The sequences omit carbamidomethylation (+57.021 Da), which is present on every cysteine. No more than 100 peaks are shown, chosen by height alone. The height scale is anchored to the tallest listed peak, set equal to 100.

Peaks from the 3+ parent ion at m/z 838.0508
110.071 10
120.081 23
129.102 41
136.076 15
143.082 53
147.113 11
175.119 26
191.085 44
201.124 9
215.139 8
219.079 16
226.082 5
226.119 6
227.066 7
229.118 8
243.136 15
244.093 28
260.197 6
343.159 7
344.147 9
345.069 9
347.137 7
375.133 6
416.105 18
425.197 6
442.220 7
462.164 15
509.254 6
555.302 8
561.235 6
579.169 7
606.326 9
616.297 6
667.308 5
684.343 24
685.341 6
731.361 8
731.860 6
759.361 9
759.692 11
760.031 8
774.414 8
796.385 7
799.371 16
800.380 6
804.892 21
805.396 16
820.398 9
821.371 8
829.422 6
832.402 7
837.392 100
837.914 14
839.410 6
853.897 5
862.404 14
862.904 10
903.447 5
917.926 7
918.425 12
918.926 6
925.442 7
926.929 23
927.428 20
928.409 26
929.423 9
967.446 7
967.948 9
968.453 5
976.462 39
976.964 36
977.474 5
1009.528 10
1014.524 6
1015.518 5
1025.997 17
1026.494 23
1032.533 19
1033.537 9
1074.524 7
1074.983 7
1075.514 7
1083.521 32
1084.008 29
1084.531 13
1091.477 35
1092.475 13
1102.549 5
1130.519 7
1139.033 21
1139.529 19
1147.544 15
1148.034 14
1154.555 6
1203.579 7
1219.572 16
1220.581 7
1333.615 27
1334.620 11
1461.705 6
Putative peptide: SMQDVVEDFKNKYEDEINH[Oxidation]R
Confidence: moderate
Neutral mass: 2511.131 Da
Interpreted peaks: 110.071 H immonium | 120.081 F immonium | 136.076 Y immonium | 175.119 y1 | 191.085 a2 | 201.124 internal-VE-CO | 215.139 internal-EI-CO | 219.079 b2 | 229.118 internal-VE | 243.136 internal-EI | 244.093 internal-QD | 343.159 internal-QDV | 344.147 internal-VED | 347.137 b3 | 375.133 internal-MQD | 425.197 y3-NH3 | 442.220 y3 | 462.164 b4 | 555.302 y4 | 561.235 b5 | 667.308 y10 2+ | 684.343 y5 | 685.341 y5 M+1 | 731.361 y11 2+ | 731.860 y11 2+ M+1 | 796.385 y12-NH3 2+ | 799.371 y6 | 800.380 y6 M+1 | 804.892 y12 2+ | 805.396 y12 2+ M+1 | 853.897 y13-NH3 2+ | 862.404 y13 2+ | 862.904 y13 2+ M+1 | 917.926 y14-H2O 2+ | 918.425 y14-NH3 2+ | 918.926 y14-NH3 2+ M+1 | 926.929 y14 2+ | 927.428 y14 2+ M+1 | 928.409 y7 | 967.446 y15-H2O 2+ | 967.948 y15-H2O 2+ M+1 | 968.453 y15-H2O 2+ M+2 | 976.462 y15 2+ | 976.964 y15 2+ M+1 | 977.474 y15 2+ M+2 | 1025.997 y16 2+ | 1026.494 y16 2+ M+1 | 1074.983 y17-NH3 2+ | 1083.521 y17 2+ | 1091.477 y8 | 1092.475 y8 M+1 | 1139.033 y18-NH3 2+ | 1139.529 y18-NH3 2+ M+1 | 1147.544 y18 2+ | 1219.572 y9 | 1220.581 y9 M+1 | 1333.615 y10 | 1334.620 y10 M+1 | 1461.705 y11

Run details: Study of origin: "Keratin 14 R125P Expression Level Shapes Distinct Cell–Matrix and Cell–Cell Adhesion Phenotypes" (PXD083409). Sampled organism(s): Homo sapiens. Sample conditions: material: integrin adhesion complexes from keratinocytes; time: 72 h culture; extract: DTBP-crosslinked integrin adhesion complex isolation, in-gel trypsin digestion. Digestion enzyme: trypsin. Mass spectrometer used: Q Exactive HF.